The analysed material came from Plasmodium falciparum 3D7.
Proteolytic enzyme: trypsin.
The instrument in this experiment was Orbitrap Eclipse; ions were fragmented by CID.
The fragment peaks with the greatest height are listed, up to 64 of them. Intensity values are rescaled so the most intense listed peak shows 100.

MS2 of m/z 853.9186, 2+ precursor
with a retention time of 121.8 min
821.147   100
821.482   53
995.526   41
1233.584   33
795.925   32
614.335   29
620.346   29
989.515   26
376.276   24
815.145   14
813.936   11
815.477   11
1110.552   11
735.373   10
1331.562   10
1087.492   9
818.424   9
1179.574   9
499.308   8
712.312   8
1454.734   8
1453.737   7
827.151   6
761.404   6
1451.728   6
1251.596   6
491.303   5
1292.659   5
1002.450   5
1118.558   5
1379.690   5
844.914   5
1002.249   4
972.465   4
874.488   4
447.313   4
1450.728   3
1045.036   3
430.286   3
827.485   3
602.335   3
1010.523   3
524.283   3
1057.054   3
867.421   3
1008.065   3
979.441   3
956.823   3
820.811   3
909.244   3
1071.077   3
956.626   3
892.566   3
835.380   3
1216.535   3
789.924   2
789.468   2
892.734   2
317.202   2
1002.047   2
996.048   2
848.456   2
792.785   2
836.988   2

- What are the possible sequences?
  1. (tmt)-SLS(ph)DFIDEDK(tmt), firm, 99%

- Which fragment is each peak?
  317.20 b1, 376.28 y1, 430.29 b2, 491.30 y2, 499.31 b3-H3PO4, 602.34 y3-H2O, 614.34 b4-H3PO4, 620.35 y3, 712.31 b4, 735.37 y4, 761.40 b5-H3PO4, 844.91 precursor-H2O²⁺, 848.46 y5, 874.49 b6-H3PO4, 972.47 b6, 989.52 b7-H3PO4, 995.53 y6, 1087.49 b7, 1110.55 y7, 1118.56 b8-H3PO4, 1179.57 y8-H3PO4, 1216.54 b8, 1233.58 b9-H3PO4, 1292.66 y9-H3PO4, 1331.56 b9

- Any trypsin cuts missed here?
  Missed sites: 0.